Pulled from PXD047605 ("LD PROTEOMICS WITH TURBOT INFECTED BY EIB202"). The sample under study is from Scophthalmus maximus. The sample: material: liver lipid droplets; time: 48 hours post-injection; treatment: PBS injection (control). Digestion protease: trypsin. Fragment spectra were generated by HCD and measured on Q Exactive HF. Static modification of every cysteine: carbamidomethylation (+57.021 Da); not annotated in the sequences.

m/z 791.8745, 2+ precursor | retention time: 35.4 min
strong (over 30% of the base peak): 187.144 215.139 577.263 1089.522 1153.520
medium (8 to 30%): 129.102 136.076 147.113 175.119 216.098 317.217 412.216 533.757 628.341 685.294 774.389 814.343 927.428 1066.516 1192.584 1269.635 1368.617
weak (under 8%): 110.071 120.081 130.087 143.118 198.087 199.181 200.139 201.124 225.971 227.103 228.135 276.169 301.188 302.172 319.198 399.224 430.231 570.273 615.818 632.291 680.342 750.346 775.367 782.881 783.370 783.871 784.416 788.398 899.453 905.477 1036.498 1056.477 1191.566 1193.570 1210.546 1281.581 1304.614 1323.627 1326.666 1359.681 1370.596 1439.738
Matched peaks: 175.119 is y1 +R | 276.169 is y2 +T | 570.273 is y4 +M(+15.99)F | 685.294 is y5 +D | 814.343 is y6 +E | 927.428 is y7 +L | 1056.477 is y8 +E | 1153.520 is y9 +P | 577.263 is y9²⁺ | 1281.581 is y10 +Q | 1368.617 is y11 +S | 215.139 is b2 +TL | 302.172 is b3 +S | 430.231 is b4 +Q | 750.346 is y6-CH4SO | 1089.522 is y9-CH4SO | 632.291 is y10-H2O²⁺ | 1304.614 is y11-CH4SO | 412.216 is b4-H2O | 187.144 is a2 | 782.881 is p-H2O²⁺ | 783.370 is p-NH3²⁺ | 198.087 is int. SQ-H2O | 201.124 is int. LS | 216.098 is int. SQ | 227.103 is int. PE | 120.081 is F immonium | 783.871 is p-NH3²⁺ isotope
Top candidate: TLSQPELEDM(+15.99)FTR
Reliability: secure
Runners-up: none
Modified residues: oxidation on M10 | Calculated monoisotopic mass: 1581.7345 Da | Precursor error: -0.0 ppm | Explained intensity: 63% | Bond coverage: 10 of 12 | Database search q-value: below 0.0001 | Measured neutral mass: 1581.734 Da | Stretches of unproven order: T1-L2, M10-F11